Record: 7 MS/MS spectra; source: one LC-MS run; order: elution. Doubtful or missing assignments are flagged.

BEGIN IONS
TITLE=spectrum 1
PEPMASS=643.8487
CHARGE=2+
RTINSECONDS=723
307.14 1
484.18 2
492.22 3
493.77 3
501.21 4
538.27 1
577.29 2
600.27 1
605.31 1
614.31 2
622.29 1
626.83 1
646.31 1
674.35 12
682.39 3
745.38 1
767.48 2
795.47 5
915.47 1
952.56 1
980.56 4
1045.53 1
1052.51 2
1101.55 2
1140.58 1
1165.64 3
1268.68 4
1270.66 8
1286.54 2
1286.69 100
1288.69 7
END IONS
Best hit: RPSEIVIGQC[+57.0215]K
P(correct): 0.90
Identified fragments:
mz,ion
307.14,y2
492.22,y4
605.31,y5
682.39,b6
795.47,b7
980.56,b9
1140.58,b10
767.48,a7
952.56,a9
1286.69,precursor

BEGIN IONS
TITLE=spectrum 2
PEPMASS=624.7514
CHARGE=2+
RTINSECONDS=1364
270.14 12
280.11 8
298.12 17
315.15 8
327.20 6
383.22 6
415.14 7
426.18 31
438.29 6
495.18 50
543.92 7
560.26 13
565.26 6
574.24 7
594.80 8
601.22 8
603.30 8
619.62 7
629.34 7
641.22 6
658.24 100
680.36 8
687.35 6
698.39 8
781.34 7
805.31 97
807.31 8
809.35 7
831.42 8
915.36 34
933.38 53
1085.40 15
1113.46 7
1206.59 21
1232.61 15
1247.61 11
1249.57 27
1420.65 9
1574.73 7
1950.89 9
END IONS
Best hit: EWQFYC[+57.0215]C[+57.0215]R
P(correct): 0.99
Identified fragments:
mz,ion
495.18,y3
658.24,y4
805.31,y5
933.38,y6
641.22,y4-NH3
298.12,b2-H2O
426.18,b3-H2O
315.15,internal WQ

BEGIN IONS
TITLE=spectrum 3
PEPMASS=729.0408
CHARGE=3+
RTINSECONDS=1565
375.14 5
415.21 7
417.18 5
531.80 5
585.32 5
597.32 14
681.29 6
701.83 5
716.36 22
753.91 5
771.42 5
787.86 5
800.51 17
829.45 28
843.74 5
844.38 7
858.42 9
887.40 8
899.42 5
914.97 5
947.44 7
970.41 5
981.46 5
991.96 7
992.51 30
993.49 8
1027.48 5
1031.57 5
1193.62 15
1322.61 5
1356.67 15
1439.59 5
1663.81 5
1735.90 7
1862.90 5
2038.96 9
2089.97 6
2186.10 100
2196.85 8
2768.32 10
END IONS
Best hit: LRPMSMLYYDDGQNIIKK
P(correct): 0.90
Identified fragments:
mz,ion
800.51,y7
1193.62,y10
597.32,y10++
1356.67,y11
585.32,b5
716.36,b6
829.45,b7
992.51,b8
899.42,b15++
947.44,b16-NH3++

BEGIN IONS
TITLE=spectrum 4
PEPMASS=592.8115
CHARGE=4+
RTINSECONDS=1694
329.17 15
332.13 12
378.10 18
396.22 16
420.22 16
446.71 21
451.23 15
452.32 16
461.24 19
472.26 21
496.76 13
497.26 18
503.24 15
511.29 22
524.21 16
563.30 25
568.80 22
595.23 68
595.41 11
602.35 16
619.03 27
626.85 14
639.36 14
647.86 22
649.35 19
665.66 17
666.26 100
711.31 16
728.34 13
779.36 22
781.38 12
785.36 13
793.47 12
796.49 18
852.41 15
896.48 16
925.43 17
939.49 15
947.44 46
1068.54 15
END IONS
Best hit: HSTGGVGDKVSLVLAPALAAC[+57.0215]GC[+57.0215]K
P(correct): 0.60
Identified fragments:
mz,ion
595.23,y5
666.26,y6
779.36,y7
947.44,y9
711.31,b8

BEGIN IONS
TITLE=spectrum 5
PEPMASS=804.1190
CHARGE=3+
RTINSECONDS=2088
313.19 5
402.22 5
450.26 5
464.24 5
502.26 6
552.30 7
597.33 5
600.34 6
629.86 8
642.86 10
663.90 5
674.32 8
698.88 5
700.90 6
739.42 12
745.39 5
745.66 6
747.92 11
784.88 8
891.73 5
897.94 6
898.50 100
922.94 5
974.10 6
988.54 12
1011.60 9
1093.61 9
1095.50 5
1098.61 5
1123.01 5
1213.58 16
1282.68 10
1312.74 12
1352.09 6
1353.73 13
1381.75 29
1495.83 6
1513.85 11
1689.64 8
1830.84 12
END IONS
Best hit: VKTPSFGISAPQVSIPDVNVNLK
P(correct): 0.60
Identified fragments:
mz,ion
898.50,y8
1011.60,y9
1098.61,y10
988.54,b10
1312.74,b13
450.26,b9-H2O++
1381.75,b14-H2O
1495.83,b15-NH3
747.92,b15-H2O++
313.19,internal VNV

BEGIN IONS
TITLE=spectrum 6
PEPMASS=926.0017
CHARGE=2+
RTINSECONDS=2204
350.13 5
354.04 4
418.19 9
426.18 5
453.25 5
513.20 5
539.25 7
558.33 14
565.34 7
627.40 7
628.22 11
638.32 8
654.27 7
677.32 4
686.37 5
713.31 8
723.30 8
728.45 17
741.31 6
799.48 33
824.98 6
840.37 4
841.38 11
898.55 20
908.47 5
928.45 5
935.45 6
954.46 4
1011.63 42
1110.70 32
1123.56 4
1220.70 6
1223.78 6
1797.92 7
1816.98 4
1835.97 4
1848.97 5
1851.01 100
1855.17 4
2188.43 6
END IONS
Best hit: SDFYDIVLVATPLNRK
P(correct): 0.99
Identified fragments:
mz,ion
627.40,y5
728.45,y6
799.48,y7
898.55,y8
1011.63,y9
1110.70,y10
1223.78,y11
824.98,y14++
350.13,b3
513.20,b4
628.22,b5
741.31,b6
840.37,b7
1123.56,b10
723.30,b6-H2O
935.45,b8-H2O
713.31,a6
1851.01,precursor
539.25,internal FYDI

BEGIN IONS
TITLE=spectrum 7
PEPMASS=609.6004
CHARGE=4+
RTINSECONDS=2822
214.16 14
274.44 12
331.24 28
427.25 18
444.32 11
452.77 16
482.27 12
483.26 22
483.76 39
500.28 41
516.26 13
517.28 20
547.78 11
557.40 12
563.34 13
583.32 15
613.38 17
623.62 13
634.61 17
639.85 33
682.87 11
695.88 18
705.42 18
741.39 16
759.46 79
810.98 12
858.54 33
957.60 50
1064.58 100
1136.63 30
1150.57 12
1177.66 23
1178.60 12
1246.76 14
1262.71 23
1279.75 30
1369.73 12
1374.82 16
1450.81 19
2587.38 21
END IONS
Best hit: TKVHAELADVLTEAVVDSILAIK
P(correct): 0.90
Identified fragments:
mz,ion
331.24,y3
444.32,y4
557.40,y5
759.46,y7
858.54,y8
957.60,y9
483.26,b9++
1064.58,b10
1177.66,b11
639.85,b12++
695.88,b13-NH3++
1136.63,b22-NH3++

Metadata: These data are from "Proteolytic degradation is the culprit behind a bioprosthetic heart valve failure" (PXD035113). Derived from Homo sapiens. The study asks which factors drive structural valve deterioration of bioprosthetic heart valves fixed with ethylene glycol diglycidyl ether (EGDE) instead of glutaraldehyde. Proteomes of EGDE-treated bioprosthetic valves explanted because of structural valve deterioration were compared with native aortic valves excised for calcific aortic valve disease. The sample was digested using trypsin. Which instrument? maXis.